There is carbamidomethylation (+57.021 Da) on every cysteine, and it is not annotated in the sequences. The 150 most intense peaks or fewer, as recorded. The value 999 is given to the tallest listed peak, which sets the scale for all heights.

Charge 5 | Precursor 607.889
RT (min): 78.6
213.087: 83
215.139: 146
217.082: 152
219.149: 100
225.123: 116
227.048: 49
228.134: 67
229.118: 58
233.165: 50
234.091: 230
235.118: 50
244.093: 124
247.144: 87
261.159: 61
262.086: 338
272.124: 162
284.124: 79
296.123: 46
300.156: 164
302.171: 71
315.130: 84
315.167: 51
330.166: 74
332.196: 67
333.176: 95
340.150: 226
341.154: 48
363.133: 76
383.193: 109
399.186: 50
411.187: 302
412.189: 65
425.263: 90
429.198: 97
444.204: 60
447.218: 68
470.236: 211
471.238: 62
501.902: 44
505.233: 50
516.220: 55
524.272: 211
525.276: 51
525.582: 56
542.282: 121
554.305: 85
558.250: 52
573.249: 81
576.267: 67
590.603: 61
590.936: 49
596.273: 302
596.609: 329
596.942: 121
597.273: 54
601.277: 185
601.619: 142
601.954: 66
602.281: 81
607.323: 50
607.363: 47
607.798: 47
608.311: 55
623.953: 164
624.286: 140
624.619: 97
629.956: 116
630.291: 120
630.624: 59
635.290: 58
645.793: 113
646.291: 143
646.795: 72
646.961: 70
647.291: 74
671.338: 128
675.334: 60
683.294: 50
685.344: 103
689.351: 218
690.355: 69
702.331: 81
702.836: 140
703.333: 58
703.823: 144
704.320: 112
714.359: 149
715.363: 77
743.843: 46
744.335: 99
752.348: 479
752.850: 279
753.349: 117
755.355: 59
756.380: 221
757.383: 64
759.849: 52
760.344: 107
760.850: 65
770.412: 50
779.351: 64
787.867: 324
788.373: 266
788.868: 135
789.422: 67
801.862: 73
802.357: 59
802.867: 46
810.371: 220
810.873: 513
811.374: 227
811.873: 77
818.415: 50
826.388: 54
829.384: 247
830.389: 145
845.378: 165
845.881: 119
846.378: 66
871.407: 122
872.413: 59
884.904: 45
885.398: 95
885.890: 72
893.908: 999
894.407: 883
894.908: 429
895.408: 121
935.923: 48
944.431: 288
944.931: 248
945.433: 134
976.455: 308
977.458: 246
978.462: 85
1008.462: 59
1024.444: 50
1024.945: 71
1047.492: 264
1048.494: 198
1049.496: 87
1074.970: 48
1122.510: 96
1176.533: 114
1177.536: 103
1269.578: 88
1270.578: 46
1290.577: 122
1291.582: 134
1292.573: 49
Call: ELDALFVVTCTPDAPHFNHDAMELHR
Posterior probability: 0.99
Mods: only the fixed ones
Intensity explained: 59%
Cleavages seen: 19 of 25
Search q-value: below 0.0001
From protein: Beta-ketoacyl-acyl carrier protein synthase (MXAN_7353, Q1CVW2)
Residues: 94-119
Annotated peaks:
213.087: internal PD
215.139: a2
219.149: internal FV-CO
225.123: b2-H2O
229.118: y5³⁺
233.165: internal LF-CO
234.091: internal TC-CO
235.118: internal PH
247.144: internal FV
261.159: internal LF
262.086: internal TC
284.124: internal PDA
300.156: internal LDA
330.166: a3
332.196: internal ALF
340.150: b3-H2O
341.154: b3-H2O 13C
363.133: internal TCT
411.187: b4-H2O
412.189: b4-H2O 13C
425.263: y3
429.198: b4
501.902: y12³⁺
524.272: b5-H2O
525.276: b5-H2O 13C
525.582: y13³⁺
542.282: b5
554.305: y4
596.273: y15³⁺
596.609: y15³⁺ 13C
596.942: y15³⁺ 13C2
597.273: y15³⁺ 13C3
629.956: y16³⁺
630.291: y16³⁺ 13C
630.624: y16³⁺ 13C2
635.290: y10²⁺
671.338: b6-H2O
683.294: y17³⁺
685.344: y5
689.351: b6
690.355: b6 13C
703.823: y11²⁺
704.320: y11²⁺ 13C
743.843: y12-NH3²⁺
752.348: y12²⁺
752.850: y12²⁺ 13C
753.349: y12²⁺ 13C2
756.380: y6
757.383: y6 13C
770.412: b7-H2O
779.351: y13-NH3²⁺
787.867: y13²⁺
788.373: y13²⁺ 13C
788.868: y13²⁺ 13C2
845.378: y14²⁺
845.881: y14²⁺ 13C
846.378: y14²⁺ 13C2
871.407: y7
872.413: y7 13C
884.904: y15-H2O²⁺
885.398: y15-NH3²⁺
893.908: y15²⁺
894.407: y15²⁺ 13C
894.908: y15²⁺ 13C2
895.408: y15²⁺ 13C3
935.923: y16-NH3²⁺
944.431: y16²⁺
944.931: y16²⁺ 13C
945.433: y16²⁺ 13C2
1008.462: y8
1024.444: y17²⁺
1024.945: y17²⁺ 13C
1074.970: y18²⁺
1122.510: y9
1269.578: y10
1270.578: y10 13C
Probable co-eluting peptide: SLTDINEAFDLMHEGK (3+), giving b3 302.171, y3 333.176, y4 470.236, y5 601.277, y6 714.359, y7 829.384, y8 976.455, y9 1047.492, y10 1176.533, y11 1290.577

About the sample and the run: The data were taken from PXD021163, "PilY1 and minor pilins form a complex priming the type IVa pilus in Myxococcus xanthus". Organism: Myxococcus xanthus DK 1622. Conditions of this sample: strain: DK1622 derivative. The protein sample was treated with trypsin for digestion. Data acquired on Q Exactive.